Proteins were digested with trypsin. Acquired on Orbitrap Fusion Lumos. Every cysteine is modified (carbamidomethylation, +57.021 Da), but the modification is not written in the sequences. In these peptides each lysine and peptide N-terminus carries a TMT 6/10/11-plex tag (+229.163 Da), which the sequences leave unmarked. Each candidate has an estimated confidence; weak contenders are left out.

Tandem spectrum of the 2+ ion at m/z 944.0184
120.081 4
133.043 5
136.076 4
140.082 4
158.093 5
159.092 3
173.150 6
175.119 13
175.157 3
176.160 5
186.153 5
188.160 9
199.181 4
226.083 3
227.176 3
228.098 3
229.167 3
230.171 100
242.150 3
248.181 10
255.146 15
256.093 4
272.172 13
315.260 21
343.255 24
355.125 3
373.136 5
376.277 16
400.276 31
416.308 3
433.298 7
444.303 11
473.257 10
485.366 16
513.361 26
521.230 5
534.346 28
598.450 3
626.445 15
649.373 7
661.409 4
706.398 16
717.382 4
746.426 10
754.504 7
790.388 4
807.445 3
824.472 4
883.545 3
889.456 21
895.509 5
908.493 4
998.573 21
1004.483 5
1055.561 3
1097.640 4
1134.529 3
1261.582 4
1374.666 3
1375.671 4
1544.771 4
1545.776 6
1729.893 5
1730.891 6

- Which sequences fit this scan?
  {"LGLIQEDVASSCIPR": 0.99}

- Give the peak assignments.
  133.043	imm C(cam)
158.093	y1-NH3
175.119	y1
199.181	internal-LI-CO
227.176	internal-LI
230.171	whole tag
242.150	internal-IQ
255.146	y2-NH3
272.172	y2
315.260	a1
343.255	b1
355.125	internal-QED-H2O
373.136	internal-QED
400.276	b2
485.366	a3
513.361	b3
598.450	a4
626.445	b4
754.504	b5
790.388	y7
883.545	b6
889.456	y8
998.573	b7
1004.483	y9
1097.640	b8
1261.582	y11
1374.666	y12
1375.671	y12 iso1
1544.771	y14
1545.776	y14 iso1